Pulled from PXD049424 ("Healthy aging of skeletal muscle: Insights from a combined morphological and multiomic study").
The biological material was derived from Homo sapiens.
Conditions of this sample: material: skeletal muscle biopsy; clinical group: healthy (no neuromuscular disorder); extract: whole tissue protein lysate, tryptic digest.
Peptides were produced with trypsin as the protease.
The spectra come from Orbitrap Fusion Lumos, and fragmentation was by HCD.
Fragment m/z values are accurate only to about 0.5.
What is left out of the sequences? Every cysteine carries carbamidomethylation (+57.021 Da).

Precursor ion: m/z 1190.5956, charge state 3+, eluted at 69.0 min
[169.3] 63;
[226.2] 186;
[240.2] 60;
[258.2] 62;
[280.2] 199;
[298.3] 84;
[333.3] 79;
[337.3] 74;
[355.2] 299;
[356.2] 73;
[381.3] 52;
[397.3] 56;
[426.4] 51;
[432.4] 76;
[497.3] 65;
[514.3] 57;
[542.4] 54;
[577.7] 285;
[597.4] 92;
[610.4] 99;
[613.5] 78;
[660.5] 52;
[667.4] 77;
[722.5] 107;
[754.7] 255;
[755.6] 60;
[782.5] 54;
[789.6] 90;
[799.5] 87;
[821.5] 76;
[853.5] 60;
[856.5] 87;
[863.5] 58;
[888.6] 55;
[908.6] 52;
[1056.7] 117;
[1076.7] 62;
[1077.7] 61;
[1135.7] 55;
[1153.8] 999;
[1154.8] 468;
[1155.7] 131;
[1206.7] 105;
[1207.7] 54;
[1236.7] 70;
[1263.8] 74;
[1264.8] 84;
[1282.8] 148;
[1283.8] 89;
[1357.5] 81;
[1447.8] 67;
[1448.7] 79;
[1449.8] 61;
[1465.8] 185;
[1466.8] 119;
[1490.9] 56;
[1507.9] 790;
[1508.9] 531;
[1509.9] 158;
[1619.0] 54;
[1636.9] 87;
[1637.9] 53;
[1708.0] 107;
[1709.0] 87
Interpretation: VSAVNAAGEGPPGETQPVTVAEPQEPPAVELDVSVK via the M+1 peak
Confidence: weak
Next best: VSAVNAAGEGPPGETQPVTVAEPQ[+0.9840]EPPAVELDVSVK (very weak); VSAVNAAGEGPPGETQ[+0.9840]PVTVAEPQEPPAVELDVSVK (very weak)
Protein's organism: Homo sapiens
Neutral mass: 3568.765 Da (M+1 peak)
Peaks accounted for (top candidate): 333.3 = y3 | 432.4 = y4 | 660.5 = y6 | 789.6 = y7 | 888.6 = y8 | 1056.7 = y10 | 1153.8 = y11 | 577.7 = y11++ | 1282.8 = y12 | 1507.9 = y14 | 754.7 = y14++ | 1636.9 = y15 | 1708.0 = y16 | 1357.5 = y26++ | 258.2 = b3 | 542.4 = b6 | 613.5 = b7 | 799.5 = b9 | 856.5 = b10 | 1236.7 = b14 | 1465.8 = b16 | 1264.8 = y12-H2O | 1490.9 = y14-NH3 | 169.3 = b2-H2O | 240.2 = b3-H2O | 782.5 = b9-NH3 | 1447.8 = b16-H2O | 1448.7 = b16-NH3 | 1154.8 = y11 isotope | 1283.8 = y12 isotope | 1449.8 = b16-NH3 isotope | 1466.8 = b16 isotope | 1508.9 = y14 isotope | 1637.9 = y15 isotope | 1709.0 = y16 isotope